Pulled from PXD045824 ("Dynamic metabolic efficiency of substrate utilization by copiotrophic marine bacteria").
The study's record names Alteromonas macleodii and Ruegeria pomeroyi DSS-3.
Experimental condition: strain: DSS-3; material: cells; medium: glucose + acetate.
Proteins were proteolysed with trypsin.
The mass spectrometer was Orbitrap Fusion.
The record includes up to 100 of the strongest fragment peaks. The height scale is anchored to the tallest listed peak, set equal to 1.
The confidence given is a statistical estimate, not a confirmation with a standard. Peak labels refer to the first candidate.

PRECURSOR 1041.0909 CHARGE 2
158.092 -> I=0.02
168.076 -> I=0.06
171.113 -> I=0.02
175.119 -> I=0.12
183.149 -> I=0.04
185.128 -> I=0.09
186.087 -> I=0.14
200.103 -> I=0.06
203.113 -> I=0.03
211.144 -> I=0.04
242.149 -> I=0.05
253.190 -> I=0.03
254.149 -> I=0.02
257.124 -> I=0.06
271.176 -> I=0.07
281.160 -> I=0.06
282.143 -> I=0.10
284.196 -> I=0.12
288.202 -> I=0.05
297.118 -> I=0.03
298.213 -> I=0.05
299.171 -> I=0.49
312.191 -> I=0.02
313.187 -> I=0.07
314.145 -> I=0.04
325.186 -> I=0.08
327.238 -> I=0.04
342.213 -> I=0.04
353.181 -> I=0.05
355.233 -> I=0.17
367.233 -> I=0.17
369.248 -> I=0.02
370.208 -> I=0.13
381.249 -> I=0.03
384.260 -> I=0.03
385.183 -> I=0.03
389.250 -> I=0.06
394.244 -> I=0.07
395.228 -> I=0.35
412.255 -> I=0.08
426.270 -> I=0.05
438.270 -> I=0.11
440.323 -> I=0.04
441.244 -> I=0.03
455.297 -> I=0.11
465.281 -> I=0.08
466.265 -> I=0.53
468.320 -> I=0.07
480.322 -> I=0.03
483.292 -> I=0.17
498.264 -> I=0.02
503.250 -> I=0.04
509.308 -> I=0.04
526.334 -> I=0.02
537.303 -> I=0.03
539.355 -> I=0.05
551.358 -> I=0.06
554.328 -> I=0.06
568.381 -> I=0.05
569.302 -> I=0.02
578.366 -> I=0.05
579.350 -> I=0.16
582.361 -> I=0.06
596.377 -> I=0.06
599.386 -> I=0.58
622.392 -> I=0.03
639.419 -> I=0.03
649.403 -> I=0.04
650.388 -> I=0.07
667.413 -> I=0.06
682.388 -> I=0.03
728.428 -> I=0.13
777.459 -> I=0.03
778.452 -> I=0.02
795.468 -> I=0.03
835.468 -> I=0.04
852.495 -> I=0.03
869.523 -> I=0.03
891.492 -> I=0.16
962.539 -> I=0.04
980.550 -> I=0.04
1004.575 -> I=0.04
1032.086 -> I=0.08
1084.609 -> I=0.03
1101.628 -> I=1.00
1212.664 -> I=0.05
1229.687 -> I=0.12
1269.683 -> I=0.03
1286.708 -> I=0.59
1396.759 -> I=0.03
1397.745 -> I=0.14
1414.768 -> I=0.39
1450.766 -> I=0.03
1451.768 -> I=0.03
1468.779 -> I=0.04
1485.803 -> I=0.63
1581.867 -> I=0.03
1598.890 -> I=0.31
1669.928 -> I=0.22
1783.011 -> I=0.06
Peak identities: 175.119 = y1 +R; 288.202 = y2 +L; 389.250 = y3 +T; 599.386 = y5 +PL; 728.428 = y6 +E; 891.492 = y7 +Y; 1004.575 = y8 +I; 1101.628 = y9 +P; 1229.687 = y10 +Q; 1286.708 = y11 +G; 1414.768 = y12 +Q; 1485.803 = y13 +A; 1598.890 = y14 +L; 1669.928 = y15 +A; 835.468 = y15^2; 1783.011 = y16 +L; 186.087 = b2 +QG; 299.171 = b3 +L; 412.255 = b4 +L; 483.292 = b5 +A; 596.377 = b6 +L; 667.413 = b7 +A; 795.468 = b8 +Q; 852.495 = b9 +G; 980.550 = b10 +Q; 582.361 = y5-17; 1084.609 = y9-17; 1212.664 = y10-17; 1269.683 = y11-17; 1396.759 = y12-18; 1397.745 = y12-17; 1468.779 = y13-17; 1581.867 = y14-17; 168.076 = b2-18; 281.160 = b3-18; 282.143 = b3-17; 394.244 = b4-18; 395.228 = b4-17; 465.281 = b5-18; 466.265 = b5-17; 578.366 = b6-18; 579.350 = b6-17; 649.403 = b7-18; 650.388 = b7-17; 777.459 = b8-18; 962.539 = b10-18; 158.092 = a2; 271.176 = a3; 384.260 = a4; 455.297 = a5; 568.381 = a6; 639.419 = a7; 1032.086 = parent-18^2; 171.113 = internal-GL; 183.149 = internal-PI-28; 185.128 = internal-LA; 200.103 = internal-AQ; 211.144 = internal-PI; 257.124 = internal-AQG; 284.196 = internal-GLL; 298.213 = internal-LLA; 312.191 = internal-PLT; 313.187 = internal-LAQ; 314.145 = internal-QGQ; 355.233 = internal-GLLA; 369.248 = internal-LALA; 370.208 = internal-LAQG; 385.183 = internal-AQGQ; 503.250 = internal-PIYE
Interpretation: QGLLALAQGQPIYEPLTLR - confident
Modifications: none; Theoretical neutral mass: 2080.1681 Da; Matched intensity: 87%; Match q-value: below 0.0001; Source protein: Manganese ABC transporter, permease protein (sitC, Q5LN48); Position in protein: 305-323